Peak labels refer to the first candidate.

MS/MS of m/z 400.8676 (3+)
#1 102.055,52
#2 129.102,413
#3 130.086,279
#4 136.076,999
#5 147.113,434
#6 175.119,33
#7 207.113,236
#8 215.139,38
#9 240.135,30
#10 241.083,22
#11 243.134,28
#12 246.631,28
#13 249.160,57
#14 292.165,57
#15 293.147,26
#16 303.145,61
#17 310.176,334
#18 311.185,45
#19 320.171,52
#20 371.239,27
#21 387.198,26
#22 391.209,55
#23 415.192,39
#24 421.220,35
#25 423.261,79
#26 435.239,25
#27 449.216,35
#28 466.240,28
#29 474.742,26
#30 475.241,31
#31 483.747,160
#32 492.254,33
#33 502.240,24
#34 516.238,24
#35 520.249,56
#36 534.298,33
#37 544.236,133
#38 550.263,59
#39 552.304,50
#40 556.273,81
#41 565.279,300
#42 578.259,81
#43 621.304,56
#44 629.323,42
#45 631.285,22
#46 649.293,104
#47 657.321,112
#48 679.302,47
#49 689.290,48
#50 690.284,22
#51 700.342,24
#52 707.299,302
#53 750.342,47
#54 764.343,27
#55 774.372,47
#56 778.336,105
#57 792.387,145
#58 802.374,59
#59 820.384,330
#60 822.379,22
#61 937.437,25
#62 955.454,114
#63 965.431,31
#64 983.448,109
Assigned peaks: 147.113 -> y1 | 310.176 -> y2 | 423.261 -> y3 | 552.304 -> y4 | 483.747 -> y7^2 | 565.279 -> y8^2 | 391.209 -> b3 | 520.249 -> b4 | 649.293 -> b5 | 778.336 -> b6 | 129.102 -> y1-18 | 130.086 -> y1-17 | 292.165 -> y2-18 | 293.147 -> y2-17 | 474.742 -> y7-18^2 | 556.273 -> y8-18^2 | 502.240 -> b4-18 | 631.285 -> b5-18 | 207.113 -> a2 | 492.254 -> a4 | 750.342 -> a6 | 215.139 -> int. EL-28 | 243.134 -> int. EL | 320.171 -> int. YR | 415.192 -> int. REE | 449.216 -> int. YRE | 544.236 -> int. REEE | 578.259 -> int. YREE | 102.055 -> imm. E | 136.076 -> imm. Y | 475.241 -> y7-18^2+i
Proposed peptide: AYREEELYK
Chance of being right: 0.99
Also possible: -
Modifications: none
Monoisotopic mass: 1199.5823 Da
Intensity explained: 68%
Bonds covered: 8 of 8
Observed mass: 1199.581 Da

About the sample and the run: The sample: run type: standard. Fragmentation was done with HCD. Origin: chemical peptide synthesis.